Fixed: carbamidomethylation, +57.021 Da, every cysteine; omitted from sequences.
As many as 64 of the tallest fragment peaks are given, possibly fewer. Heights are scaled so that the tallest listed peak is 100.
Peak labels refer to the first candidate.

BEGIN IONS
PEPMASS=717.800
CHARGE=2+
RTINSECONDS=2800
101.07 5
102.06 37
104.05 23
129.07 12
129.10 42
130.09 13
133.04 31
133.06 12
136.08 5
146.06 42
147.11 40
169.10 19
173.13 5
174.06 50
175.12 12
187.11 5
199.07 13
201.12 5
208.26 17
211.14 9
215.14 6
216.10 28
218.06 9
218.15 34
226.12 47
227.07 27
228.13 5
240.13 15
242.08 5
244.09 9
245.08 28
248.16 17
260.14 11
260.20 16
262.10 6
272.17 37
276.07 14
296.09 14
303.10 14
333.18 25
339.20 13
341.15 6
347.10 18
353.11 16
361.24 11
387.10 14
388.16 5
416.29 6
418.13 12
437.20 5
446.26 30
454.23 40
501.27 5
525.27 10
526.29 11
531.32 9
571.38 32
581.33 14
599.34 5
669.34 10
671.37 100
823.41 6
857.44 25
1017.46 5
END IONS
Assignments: 147.11 (y1), 218.15 (y2), 333.18 (y3), 446.26 (y4), 671.37 (y6), 857.44 (y8), 1017.46 (y9), 174.06 (b1), 303.10 (b2), 418.13 (b3), 129.10 (y1-H2O), 130.09 (y1-NH3), 201.12 (y2-NH3), 146.06 (a1), 339.20 (internal PQL), 347.10 (internal CGE), 454.23 (internal PQLD), 525.27 (internal PQLDA), 101.07 (immonium Q), 102.06 (immonium E), 104.05 (immonium M), 133.04 (immonium C(cam))
Ranking:
  [+42.0106]-MEDCGEPQLDAK: 0.99
Theoretical neutral mass: 1433.5803 Da
Cleavages seen: 9 of 11
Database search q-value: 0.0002
Protein: COMM domain-containing protein 6 (COMMD6, A0ABI7VZT1)
Organism: Felis catus
Measured neutral mass: 1433.585 Da
Residues whose order the peaks leave open: G5-E6, P7-Q8

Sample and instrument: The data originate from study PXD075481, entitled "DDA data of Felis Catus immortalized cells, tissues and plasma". Organism(s): Felis catus. The digestion used trypsin. How were the spectra acquired? On Q Exactive HF, using HCD.